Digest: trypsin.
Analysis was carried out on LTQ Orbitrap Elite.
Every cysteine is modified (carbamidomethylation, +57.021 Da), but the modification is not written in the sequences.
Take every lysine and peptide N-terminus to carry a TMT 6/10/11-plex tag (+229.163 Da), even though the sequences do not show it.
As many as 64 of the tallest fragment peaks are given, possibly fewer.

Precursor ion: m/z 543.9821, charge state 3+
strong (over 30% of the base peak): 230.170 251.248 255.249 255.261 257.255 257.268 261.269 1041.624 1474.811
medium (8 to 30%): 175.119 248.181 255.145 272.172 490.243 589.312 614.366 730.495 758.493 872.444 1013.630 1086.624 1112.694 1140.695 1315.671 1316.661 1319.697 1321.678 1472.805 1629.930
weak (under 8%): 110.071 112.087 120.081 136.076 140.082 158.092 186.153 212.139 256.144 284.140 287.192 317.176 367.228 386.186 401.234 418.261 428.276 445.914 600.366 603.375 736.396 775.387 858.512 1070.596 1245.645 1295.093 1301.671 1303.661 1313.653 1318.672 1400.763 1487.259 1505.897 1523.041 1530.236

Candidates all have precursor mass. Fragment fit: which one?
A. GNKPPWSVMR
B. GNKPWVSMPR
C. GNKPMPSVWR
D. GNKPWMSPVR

Answer: B
Matched ions (b and y): 7 for A, 13 for B, 7 for C and 9 for D.

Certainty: 0.99
Ion assignments: imm. R-NH3 = 112.087, y1-NH3 = 158.092, y1 = 175.119, cleaved tag = 230.170, y2-NH3 = 255.145, y2 = 272.172, b1 = 287.192, y3-NH3 = 386.186, b2 = 401.234, b4++ = 428.276, y4 = 490.243, y5 = 589.312, b7++ = 614.366, a3 = 730.495, b3 = 758.493, y6 = 775.387, y7 = 872.444, a5 = 1013.630, b5 = 1041.624, a6 = 1112.694, b6 = 1140.695, p = 1629.930